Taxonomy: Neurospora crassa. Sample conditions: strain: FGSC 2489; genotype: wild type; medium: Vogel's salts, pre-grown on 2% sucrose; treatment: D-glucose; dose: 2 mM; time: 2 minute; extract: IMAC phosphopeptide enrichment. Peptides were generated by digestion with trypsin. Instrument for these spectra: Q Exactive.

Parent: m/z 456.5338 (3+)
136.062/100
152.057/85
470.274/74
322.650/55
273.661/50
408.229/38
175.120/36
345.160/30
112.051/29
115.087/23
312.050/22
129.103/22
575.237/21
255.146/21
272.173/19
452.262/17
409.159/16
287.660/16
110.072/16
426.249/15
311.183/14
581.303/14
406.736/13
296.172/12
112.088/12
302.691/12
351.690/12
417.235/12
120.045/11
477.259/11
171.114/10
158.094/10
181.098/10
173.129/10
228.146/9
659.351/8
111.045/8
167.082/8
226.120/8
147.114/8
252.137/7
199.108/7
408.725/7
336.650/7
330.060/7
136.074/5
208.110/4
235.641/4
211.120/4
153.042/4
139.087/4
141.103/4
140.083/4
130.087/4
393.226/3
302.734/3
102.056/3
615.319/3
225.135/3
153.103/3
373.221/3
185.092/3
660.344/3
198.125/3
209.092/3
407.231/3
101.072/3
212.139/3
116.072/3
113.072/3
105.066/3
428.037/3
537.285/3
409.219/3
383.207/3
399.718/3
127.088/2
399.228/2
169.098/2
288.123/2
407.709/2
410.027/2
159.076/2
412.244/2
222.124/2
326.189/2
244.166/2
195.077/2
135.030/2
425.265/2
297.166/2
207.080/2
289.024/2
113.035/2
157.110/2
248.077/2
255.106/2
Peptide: ART[Phospho]PS[Phospho]PQPTPR
Certainty: near certain
Molecular formula: C51H88N18O22P2; Cleavages seen: 6 of 10; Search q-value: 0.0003; Species: Neurospora crassa; Neutral mass: 1366.580 Da
Identified fragments: 175.120 = y1, 272.173 = y2, 373.221 = y3, 470.274 = y4, 235.641 = y4 2+, 228.146 = b2, 409.159 = b3, 157.110 = y1-H2O, 158.094 = y1-NH3, 255.146 = y2-NH3, 452.262 = y4-H2O, 581.303 = y5-NH3, 211.120 = b2-NH3, 311.183 = b3-H3PO4, 575.237 = b5-H3PO4, 288.123 = b5-H3PO4 2+, 336.650 = b6-H3PO4 2+, 101.072 = imm Q, 112.088 = imm R-NH3